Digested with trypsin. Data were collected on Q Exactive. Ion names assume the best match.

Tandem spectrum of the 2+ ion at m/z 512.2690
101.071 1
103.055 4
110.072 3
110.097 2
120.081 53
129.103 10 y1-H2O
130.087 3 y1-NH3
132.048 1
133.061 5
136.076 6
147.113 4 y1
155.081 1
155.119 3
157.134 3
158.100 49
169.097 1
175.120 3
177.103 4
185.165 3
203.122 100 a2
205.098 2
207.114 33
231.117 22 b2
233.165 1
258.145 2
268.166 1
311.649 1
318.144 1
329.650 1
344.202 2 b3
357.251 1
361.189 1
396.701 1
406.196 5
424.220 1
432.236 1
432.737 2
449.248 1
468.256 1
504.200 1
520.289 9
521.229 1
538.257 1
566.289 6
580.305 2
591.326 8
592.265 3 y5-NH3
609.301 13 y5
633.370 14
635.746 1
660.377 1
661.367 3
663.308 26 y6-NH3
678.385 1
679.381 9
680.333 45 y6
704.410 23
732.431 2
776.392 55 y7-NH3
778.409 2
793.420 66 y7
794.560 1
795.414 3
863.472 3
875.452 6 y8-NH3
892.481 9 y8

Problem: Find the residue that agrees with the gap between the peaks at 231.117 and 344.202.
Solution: It works out to 113.085, which fits leucine or isoleucine (L/I) (residue mass 113.084).

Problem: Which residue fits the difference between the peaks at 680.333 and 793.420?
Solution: A residue mass of 113.084, that of leucine or isoleucine (L/I), matches the observed gap of 113.087.

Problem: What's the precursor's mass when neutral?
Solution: 1022.523 Da; that is (m/z − 1.00728) times 2.

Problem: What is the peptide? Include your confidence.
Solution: MVIASIDM(ox)K
Estimated probability: 90%

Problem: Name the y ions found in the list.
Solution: y1, y5, y6, y7 and y8.

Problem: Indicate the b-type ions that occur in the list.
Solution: b2 and b3.

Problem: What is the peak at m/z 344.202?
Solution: m/z: 344.202 | Ion: b3 | Description: the first 3 residues (MVI), charge 1+

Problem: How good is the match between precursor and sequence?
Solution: The m/z should be 512.2643 in theory, so the error is +9.2 ppm.